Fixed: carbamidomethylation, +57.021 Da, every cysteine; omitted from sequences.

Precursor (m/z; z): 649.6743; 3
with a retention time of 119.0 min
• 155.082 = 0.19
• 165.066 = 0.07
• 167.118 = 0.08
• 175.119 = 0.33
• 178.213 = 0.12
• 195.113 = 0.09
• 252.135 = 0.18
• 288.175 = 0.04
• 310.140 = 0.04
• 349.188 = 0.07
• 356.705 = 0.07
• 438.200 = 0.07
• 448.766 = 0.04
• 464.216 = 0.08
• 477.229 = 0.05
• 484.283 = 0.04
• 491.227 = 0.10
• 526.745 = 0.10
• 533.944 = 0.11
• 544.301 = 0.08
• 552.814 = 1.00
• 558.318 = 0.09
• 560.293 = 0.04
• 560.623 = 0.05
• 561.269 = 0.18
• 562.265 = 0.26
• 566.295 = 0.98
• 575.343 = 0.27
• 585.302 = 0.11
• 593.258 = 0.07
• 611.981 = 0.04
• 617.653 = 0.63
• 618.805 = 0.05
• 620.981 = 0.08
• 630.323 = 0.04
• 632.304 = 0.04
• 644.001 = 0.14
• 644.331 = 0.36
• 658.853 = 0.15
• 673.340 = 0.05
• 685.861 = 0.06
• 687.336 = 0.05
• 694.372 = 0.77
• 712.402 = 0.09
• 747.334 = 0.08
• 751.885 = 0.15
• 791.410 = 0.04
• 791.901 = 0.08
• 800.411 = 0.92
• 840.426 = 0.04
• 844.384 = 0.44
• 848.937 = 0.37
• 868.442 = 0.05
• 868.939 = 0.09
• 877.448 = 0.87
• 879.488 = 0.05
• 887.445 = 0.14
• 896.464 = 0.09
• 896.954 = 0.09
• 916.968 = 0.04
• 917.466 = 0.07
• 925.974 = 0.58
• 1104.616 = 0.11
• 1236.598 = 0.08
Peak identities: 175.119 (y1+ +R); 575.343 (y4+ +PFR); 288.175 (y4++); 712.402 (y5+ +H); 356.705 (y5++); 448.766 (y7++ +AL); 484.283 (y8++ +A); 1104.616 (y9+ +H); 552.814 (y9++); 658.853 (y11++ +PD); 694.372 (y12++ +A); 195.113 (b2+ +PP); 252.135 (b3+ +G); 349.188 (b4+ +P); 558.318 (y4-NH3+); 544.301 (y9-NH3++); 685.861 (y12-NH3++); 791.410 (y14-NH3++); 868.442 (y16-NH3++); 916.968 (y17-NH3++); 167.118 (a2+); 644.001 (parent-NH3+++); 868.939 (y16-NH3++ M+1); 917.466 (y17-NH3++ M+1)
Interpretation: PPGPPNAPDHAALHPFRR
Estimated probability: 99%
Alternatives: n/a
Calculated mass: 1946.0023 Da
Matched intensity: 33%
Bond coverage: 11 of 17
Protein: Inter-alpha-trypsin inhibitor heavy chain 4 (EGK_11564, G7ML30)
Position in protein: 672-689
Species: Macaca mulatta
Termini: one end was not made by the enzyme
Residues whose order the peaks leave open: P5-N6, P8-D9, A12-L13, P15-R17

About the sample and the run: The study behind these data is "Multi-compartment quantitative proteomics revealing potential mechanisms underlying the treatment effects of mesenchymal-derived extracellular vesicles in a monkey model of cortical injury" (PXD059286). Sample origin: Macaca mulatta. The protease here was trypsin. The instrument was Orbitrap Fusion Lumos, and the fragmentation method was HCD.